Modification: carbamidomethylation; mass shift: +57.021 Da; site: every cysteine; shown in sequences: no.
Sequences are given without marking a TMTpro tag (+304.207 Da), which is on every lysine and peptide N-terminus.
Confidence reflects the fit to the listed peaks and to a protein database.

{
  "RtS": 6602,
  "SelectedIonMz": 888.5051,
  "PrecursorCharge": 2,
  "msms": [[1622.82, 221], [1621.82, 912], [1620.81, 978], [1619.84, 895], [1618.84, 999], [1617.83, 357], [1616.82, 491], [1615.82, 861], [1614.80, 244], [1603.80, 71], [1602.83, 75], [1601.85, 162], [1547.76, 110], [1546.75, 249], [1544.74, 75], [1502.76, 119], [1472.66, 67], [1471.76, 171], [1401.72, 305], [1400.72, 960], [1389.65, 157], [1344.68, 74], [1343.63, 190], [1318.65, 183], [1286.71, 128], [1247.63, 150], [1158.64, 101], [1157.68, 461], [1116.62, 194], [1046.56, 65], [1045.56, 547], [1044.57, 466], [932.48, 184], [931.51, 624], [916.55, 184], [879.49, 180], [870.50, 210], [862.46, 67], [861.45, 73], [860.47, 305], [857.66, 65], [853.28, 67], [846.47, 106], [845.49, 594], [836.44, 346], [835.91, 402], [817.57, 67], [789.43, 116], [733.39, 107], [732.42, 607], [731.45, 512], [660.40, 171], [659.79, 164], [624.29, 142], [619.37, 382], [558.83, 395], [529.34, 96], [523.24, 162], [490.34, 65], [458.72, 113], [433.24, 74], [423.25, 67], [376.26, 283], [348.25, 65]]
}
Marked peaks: y5 529.34, y6 +M 660.40, y7 +A 731.45, y8 +E 860.47, y9 +A 931.51, y10 +I 1044.57, y11 +L 1157.68, y12 +E 1286.71, y13 +G 1343.63, y14 +G 1400.72, b1 +A 376.26, b2 +G 433.24, b3 +G 490.34, b4 +E 619.37, b5 +L 732.42, b6 +I 845.49, b7 +A 916.55, b8 +E 1045.56, b9 +A 1116.62, b10 +M 1247.63, b11 +A 1318.65, b12 +A 1389.65, b13 +L 1502.76, b14 +V 1601.85, a1 348.25, a6 817.57, precursor-H2O 2+ 879.49, b5 iso1 733.39, b6 iso1 846.47, y8 iso1 861.45, y9 iso1 932.48, b8 iso1 1046.56, y11 iso1 1158.64, y13 iso1 1344.68, y14 iso1 1401.72, b14 iso1 1602.83
Ranking:
- AGGELIAEAMAALVR (prob. 99%)
Theoretical neutral mass: 1774.9936 Da | Precursor mass error: +1.2 ppm | Explained intensity: 50% | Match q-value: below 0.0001

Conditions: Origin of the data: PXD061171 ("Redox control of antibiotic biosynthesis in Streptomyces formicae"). The sample is from Streptomyces formicae. Sample conditions: material: whole-cell biomass; medium: SFM agar; time: 5 days growth. Peptides were produced with trypsin as the protease. Setup: Orbitrap Eclipse, CID. Fragment m/z values are accurate only to about 0.5.